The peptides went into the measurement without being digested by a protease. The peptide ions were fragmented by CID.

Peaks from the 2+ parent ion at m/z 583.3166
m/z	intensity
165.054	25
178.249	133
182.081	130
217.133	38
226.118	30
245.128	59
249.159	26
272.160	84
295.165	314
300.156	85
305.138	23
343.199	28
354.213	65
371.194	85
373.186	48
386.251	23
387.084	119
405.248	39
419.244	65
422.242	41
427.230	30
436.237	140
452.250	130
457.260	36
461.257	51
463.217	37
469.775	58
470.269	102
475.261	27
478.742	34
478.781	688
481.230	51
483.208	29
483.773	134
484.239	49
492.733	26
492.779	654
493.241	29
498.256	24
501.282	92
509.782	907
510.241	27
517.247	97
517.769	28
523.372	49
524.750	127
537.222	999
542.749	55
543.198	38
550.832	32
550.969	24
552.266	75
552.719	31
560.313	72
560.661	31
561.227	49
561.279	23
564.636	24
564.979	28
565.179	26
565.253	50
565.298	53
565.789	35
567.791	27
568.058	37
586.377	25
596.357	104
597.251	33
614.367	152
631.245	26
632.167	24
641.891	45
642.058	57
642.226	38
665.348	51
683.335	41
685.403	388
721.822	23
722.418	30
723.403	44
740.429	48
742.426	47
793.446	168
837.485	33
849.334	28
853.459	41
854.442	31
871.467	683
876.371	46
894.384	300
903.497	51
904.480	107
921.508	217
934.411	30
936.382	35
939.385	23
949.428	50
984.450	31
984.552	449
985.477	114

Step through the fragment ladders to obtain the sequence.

Charge 2+ and m/z 583.3166 put the neutral mass of the precursor at 1164.619 Da.

y ladder from the C-terminus, baseline water + proton = 19.018:
y1 182.081: +163.063 = Y
y2 295.165: +113.084 = L/I
y? 481.230: +186.065 = possibly W, or A + D, or E + G
y? 552.266: +71.036 = A
y? 665.348: +113.082 = L/I
y? 793.446: +128.098 = K
y? 921.508: +128.062 = Q
Last y ion to MH+: 244.12 = possibly F + P, or L/I + M

b-ion series, N-terminus onward, starting at 1.007 (a proton):
b2 245.128: +244.121 = possibly F + P, or L/I + M
b3 373.186: +128.058 = Q
b4 501.282: +128.096 = K
b5 614.367: +113.085 = L/I
b6 685.403: +71.036 = A
b7 742.426: +57.023 = G
b8 871.467: +129.041 = E
b9 984.552: +113.085 = L/I
How far from the last b ion to MH+ minus water? 163.06 = Y

These singly charged ions give only part of the sequence: <gap 244.121>QKLAGELY. Read L as L or I.

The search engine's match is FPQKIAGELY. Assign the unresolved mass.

244.121 Da is FP, whose residues add up to 244.121.
Total: 1164.618 Da calculated, 1164.619 Da from the precursor.

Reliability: 0.99
What each peak is: {"y9²⁺": 509.78, "b8": 871.47, "b9²⁺": 492.78, "b9": 984.55, "b6": 685.40, "y2": 295.17, "y8": 921.51, "y7": 793.45, "b5": 614.37, "b8²⁺": 436.24, "b9-H2O²⁺": 483.77, "y1": 182.08, "y8-H2O²⁺": 452.25, "y8-NH3": 904.48, "b5-H2O": 596.36, "b4": 501.28, "internal-IAGE": 371.19, "internal-GEL": 300.16, "y5": 552.27, "internal-PQK": 354.21, "b2": 245.13, "y8²⁺": 461.26, "y4": 481.23, "y6": 665.35, "y8-H2O": 903.50, "b3": 373.19, "b7": 742.43, "b8-H2O": 853.46, "a2": 217.13, "y4-H2O": 463.22, "b8-NH3": 854.44, "internal-PQ": 226.12, "b8-H2O²⁺": 427.23}